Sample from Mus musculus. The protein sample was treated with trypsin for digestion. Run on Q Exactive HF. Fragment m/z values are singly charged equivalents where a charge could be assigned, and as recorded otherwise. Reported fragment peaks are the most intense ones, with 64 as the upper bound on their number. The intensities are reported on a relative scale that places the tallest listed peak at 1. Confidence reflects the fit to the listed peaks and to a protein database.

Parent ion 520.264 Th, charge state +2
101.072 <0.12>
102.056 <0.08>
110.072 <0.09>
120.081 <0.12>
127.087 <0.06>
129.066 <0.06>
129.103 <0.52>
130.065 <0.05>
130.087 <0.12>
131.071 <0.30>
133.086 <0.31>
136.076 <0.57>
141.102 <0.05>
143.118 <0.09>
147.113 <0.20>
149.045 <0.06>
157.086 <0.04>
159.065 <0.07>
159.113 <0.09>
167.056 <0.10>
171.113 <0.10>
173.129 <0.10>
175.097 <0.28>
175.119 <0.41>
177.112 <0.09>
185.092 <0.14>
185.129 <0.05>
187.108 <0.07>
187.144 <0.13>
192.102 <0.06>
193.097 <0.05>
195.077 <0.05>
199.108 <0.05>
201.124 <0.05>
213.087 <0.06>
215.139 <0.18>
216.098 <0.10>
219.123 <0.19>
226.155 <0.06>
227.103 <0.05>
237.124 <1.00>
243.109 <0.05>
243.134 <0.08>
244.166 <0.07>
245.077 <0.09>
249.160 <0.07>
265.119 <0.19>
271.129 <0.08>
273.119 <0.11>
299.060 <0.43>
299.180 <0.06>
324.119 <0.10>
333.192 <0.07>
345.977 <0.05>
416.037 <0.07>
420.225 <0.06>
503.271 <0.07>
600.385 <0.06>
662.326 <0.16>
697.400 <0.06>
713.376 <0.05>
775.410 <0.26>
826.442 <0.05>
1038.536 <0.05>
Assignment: TYINQSWK
ID confidence: almost certain, 99%
PTMs: none
Molecular formula: C48H70N12O14
Calculated mass: 1038.5134 Da
Explained intensity: 38%
Backbone bonds with an ion: 5 of 7
Source protein: Holliday junction recognition protein (Hjurp, Q6PG16)
Protein's organism: Mus musculus
Measured neutral mass: 1038.513 Da
Marked peaks:
237.124,a2
136.076,Imm-Y
129.103,y1-H2O
775.410,y6
147.113,y1
265.119,b2
662.326,y5
130.087,y1-NH3
101.072,Imm-Q
333.192,y2
420.225,y3